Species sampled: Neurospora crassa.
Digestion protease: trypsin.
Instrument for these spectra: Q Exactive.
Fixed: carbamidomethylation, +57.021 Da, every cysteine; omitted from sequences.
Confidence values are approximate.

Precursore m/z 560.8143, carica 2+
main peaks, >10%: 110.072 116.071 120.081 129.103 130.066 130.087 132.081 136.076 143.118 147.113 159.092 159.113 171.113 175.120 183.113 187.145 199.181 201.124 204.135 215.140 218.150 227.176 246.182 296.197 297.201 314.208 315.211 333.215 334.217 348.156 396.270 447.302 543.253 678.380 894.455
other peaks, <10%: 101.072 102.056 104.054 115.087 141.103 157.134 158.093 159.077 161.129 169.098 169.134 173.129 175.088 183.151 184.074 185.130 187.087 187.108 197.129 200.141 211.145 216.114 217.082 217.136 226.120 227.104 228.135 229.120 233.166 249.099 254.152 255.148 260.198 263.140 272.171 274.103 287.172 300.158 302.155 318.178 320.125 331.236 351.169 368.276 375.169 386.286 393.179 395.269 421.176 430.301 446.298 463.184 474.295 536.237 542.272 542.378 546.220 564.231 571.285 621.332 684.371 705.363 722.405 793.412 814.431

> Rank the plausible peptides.
IITDGFE(me)IAK, probability 90%

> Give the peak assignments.
immonium F at 120.081; y1-H2O at 129.103; y1-NH3 at 130.087; y1 at 147.113; a2 at 199.181; y2-H2O at 200.141; y2-NH3 at 201.124; y2 at 218.150; b2 at 227.176; internal TDG at 274.103; y3-NH3 at 314.208; internal DGF at 320.125; y3 at 331.236; internal GFE(me) at 348.156; internal TDGF at 421.176; internal DGFE(me) at 463.184; y4 at 474.295; y6 at 678.380; y7 at 793.412; y8 at 894.455

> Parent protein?
T-complex protein 1 subunit zeta (NCU09709, Q7S2R7), residues 118 to 127.

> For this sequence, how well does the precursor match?
A theoretical m/z of 560.8161 puts the error at -3.1 ppm.

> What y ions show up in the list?
y1, y2, y3, y4, y6, y7 and y8.